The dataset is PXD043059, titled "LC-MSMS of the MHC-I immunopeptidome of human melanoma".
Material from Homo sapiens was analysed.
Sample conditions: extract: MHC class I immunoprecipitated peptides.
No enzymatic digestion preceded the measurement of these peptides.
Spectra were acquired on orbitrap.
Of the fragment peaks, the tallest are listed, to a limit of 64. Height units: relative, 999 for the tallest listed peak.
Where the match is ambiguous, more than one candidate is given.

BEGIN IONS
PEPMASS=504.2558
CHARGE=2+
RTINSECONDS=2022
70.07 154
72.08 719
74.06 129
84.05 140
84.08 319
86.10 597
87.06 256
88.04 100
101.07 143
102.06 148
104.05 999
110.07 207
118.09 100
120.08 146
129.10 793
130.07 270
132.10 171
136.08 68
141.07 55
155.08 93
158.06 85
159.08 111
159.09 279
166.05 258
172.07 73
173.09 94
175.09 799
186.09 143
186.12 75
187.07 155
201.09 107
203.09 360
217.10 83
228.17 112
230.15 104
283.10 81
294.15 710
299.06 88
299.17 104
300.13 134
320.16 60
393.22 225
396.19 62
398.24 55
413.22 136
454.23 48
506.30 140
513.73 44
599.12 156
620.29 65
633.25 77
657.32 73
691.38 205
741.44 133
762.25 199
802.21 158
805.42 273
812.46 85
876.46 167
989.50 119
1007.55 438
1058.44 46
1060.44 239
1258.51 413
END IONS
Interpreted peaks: 166.05: y1, 294.15: y2, 393.22: y3, 506.30: y4, 691.38: y6, 805.42: y7, 876.46: y8, 203.09: b2, 102.06: y1-CH4SO, 230.15: y2-CH4SO, 812.46: y8-CH4SO, 413.22: b8-NH3++, 175.09: a2, 172.07: int NG, 186.09: int AN, 228.17: int VK, 299.17: int GQL, 300.13: int NGQ, 398.24: int GQLV, 72.08: imm. V, 84.05: imm. Q-NH3, 84.08: imm. K-NH3, 86.10: imm. L/I, 87.06: imm. N, 101.07: imm. Q, 104.05: imm. M
Candidates:
1) MANGQLVKM[+15.9949], probability 99%
Modified residues: oxidation on M9; Theoretical neutral mass: 1006.4940 Da; Precursor mass error: +3.0 ppm; Cleavages seen: 7 of 8; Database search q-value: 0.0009; Order not shown by the fragments: G4-Q5